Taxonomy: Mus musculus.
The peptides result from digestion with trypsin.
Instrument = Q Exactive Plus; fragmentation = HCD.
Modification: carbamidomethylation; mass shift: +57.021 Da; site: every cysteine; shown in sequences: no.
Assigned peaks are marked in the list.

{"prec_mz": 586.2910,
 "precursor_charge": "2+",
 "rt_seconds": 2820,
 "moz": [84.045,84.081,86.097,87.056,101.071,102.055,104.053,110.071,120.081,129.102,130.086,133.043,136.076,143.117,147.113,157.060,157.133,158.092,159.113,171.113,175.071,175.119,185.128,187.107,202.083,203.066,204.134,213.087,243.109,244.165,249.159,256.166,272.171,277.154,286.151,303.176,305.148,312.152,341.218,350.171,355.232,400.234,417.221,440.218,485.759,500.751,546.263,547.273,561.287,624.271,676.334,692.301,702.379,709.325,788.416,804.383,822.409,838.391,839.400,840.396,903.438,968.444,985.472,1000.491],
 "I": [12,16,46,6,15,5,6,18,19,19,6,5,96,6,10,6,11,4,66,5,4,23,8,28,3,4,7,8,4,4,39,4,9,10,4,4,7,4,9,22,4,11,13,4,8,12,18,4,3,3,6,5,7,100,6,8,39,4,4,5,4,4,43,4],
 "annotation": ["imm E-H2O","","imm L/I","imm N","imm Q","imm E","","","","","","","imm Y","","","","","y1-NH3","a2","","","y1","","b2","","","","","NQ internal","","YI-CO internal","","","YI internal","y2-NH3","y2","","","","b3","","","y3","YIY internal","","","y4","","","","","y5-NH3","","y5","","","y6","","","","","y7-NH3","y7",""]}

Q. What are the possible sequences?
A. SVYIYENQR, 99%

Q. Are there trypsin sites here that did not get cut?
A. No site was missed.